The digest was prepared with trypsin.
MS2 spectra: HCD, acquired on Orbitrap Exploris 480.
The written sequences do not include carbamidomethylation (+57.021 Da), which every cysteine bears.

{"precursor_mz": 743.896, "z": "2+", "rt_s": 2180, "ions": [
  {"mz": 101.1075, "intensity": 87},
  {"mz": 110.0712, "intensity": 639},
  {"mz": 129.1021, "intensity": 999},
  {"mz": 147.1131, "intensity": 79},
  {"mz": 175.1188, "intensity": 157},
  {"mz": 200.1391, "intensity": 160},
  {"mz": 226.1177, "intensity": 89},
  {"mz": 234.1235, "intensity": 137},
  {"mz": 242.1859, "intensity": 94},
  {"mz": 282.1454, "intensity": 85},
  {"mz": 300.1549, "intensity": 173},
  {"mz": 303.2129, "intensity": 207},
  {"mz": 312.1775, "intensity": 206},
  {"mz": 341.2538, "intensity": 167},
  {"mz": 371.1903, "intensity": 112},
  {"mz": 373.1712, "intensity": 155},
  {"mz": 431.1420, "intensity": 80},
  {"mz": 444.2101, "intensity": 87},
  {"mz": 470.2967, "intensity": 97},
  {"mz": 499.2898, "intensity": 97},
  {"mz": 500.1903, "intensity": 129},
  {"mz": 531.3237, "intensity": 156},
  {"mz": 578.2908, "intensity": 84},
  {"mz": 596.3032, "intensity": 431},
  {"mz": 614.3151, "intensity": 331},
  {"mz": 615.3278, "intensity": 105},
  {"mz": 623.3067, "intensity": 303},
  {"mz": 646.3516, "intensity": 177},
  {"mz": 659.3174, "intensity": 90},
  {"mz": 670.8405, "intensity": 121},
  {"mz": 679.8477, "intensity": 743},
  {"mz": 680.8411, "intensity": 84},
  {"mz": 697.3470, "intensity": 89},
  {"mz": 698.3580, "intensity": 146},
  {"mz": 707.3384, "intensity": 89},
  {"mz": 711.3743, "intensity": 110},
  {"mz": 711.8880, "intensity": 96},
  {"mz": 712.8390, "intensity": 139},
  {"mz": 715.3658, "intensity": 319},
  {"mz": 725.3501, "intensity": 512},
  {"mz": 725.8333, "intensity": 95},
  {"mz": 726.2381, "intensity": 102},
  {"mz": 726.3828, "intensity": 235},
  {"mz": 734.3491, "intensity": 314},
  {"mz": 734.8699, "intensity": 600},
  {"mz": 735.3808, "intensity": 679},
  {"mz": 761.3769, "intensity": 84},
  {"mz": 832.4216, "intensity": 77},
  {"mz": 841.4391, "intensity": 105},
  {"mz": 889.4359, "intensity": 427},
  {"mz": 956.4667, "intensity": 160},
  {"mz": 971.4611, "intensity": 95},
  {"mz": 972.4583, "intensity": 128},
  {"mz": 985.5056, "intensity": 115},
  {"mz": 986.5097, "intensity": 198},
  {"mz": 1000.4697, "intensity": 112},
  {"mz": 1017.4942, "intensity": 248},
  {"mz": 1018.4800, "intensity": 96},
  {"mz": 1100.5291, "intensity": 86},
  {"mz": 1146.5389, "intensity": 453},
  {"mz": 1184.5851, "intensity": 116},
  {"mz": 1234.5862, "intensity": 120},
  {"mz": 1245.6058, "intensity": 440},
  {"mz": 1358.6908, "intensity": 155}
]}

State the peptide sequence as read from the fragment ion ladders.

The precursor m/z of 743.896 at charge 2+ translates to a neutral mass of 1485.777 Da.

For the y series, read from the C-terminus and start from water plus a proton (19.018):
y1 147.1131: +128.0953 = K
y2 303.2129: +156.0998 = R
y4 531.3237: +228.1108 = possibly D + L/I, or E + V, or M + P (order not shown)
y5 646.3516: +115.0279 = D
y6 761.3769: +115.0253 = D
y7 832.4216: +71.0447 = A
y8 889.4359: +57.0143 = G
y9 1017.4942: +128.0583 = Q
y10 1146.5389: +129.0447 = E
y11 1245.6058: +99.0669 = V
y12 1358.6908: +113.0850 = L/I
Gap from the last y ion to MH+: 128.09 = K

b series | from N-terminus | start H+ (1.007):
b2 242.1859: +241.1786 = possibly K + L/I (order not shown)
b3 341.2538: +99.0679 = V
b4 470.2967: +129.0429 = E
b? 841.4391: +371.1424 = a gap, not read here
b? 956.4667: +115.0276 = D
b? 1184.5851: +228.1184 = possibly D + L/I, or E + V (order not shown)
What remains between the final b ion and the whole peptide (MH+, less water)? 284.19 = possibly K + R (order not shown)

Together the steps give KLVEQGADD<228.1184>RK, with each open stretch written as its mass. L stands for leucine or isoleucine, which have the same mass.

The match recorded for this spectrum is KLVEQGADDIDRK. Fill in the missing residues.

ID accounts for the 228.1184 gap (calc. 228.111).
Total: 1485.779 Da calculated, 1485.777 Da from the precursor.

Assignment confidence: 0.99
Ions assigned: 101.1075: a1, 129.1021: y1-H2O, 147.1131: y1, 242.1859: b2, 303.2129: y2, 341.2538: b3, 470.2967: b4, 531.3237: y4, 623.3067: y11++, 646.3516: y5, 670.8405: b12++, 679.8477: y12++, 735.3808: parent-NH3++, 761.3769: y6, 832.4216: y7, 841.4391: b8, 889.4359: y8, 956.4667: b9, 1000.4697: y9-NH3, 1017.4942: y9, 1146.5389: y10, 1184.5851: b11, 1245.6058: y11, 1358.6908: y12